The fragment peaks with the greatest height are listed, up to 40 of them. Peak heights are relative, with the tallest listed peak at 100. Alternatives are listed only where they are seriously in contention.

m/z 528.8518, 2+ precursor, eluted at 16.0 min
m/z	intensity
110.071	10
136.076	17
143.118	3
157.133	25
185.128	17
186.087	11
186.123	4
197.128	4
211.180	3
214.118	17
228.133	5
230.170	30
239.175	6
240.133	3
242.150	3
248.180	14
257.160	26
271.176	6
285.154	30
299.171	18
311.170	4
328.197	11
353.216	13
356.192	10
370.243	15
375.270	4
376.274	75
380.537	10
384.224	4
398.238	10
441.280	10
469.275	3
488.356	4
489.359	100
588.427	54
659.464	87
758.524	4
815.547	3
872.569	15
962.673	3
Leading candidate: LAGGVAVIK(+229.16)
Posterior probability: 99%
Modified residues: a TMT 6/10/11-plex tag on K9
Chemical formula: C46[13C]4H90N11[15N]O12
Monoisotopic mass: 1055.6906 Da
Explained intensity: 78%
Backbone bonds with an ion: 7 of 8
Marked peaks: 489.359 = y2+, 659.464 = y4+, 376.274 = y1+, 588.427 = y3+, 285.154 = int. AGGV, 230.170 = intact tag, 157.133 = a2+, 299.171 = b4+, 214.118 = int. GGV, 185.128 = b2+, 370.243 = a5+, 872.569 = y7+, 186.087 = int. AGG, 398.238 = b5+, 441.280 = a6+, 271.176 = a4+, 228.133 = int. GVA, 758.524 = y5+, 469.275 = b6+, 815.547 = y6+, 242.150 = b3+

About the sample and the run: Species of origin: Qipengyuania flava. Experimental condition: strain: 21-3; genome: CP032228; material: cells; genotype: wild type; medium: 2216E marine broth in artificial seawater. Proteolysis was carried out with trypsin. MS2 spectra: HCD, acquired on Q Exactive Plus.